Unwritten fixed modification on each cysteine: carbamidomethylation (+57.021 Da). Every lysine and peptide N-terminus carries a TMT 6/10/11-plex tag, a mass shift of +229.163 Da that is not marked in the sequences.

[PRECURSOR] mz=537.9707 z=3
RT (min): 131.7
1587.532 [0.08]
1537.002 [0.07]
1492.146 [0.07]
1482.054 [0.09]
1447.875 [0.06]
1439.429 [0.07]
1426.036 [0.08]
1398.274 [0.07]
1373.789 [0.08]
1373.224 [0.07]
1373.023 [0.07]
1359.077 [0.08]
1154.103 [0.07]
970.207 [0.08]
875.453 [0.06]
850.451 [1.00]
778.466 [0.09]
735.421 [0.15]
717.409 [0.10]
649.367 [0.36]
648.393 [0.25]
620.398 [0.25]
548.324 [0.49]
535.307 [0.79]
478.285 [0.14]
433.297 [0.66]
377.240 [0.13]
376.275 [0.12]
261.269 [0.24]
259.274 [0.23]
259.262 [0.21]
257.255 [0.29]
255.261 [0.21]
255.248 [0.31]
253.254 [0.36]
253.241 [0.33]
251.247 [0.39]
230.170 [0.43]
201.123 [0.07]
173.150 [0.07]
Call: FTGLSDITDGK [99%]
Formula: C66[13C]8H120N14[15N]2O23
Error: -1.2 ppm
Share of listed intensity explained: 56%
Cleavages seen: 10 of 10
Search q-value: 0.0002
Neutral mass: 1610.890 Da
Order not shown by the fragments: none
Ions assigned:
201.123: LS internal
230.170: tag ion
376.275: y1
377.240: b1
433.297: y2
478.285: b2
535.307: b3
548.324: y3
620.398: a4
648.393: b4
649.367: y4
717.409: b5-H2O
735.421: b5
850.451: b6

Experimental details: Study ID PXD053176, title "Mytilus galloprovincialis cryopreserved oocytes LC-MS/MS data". Sampled organism(s): Mytilus galloprovincialis. Conditions of this sample: material: oocytes; multiplexed conditions: seawater control, DMSO 1.5 M, ethylene glycol 1.5 M, each cryoprotectant with flash freezing or monitored slow freezing; fraction: 6. The proteins were cleaved with trypsin. What were the spectra measured on? LTQ Orbitrap Elite.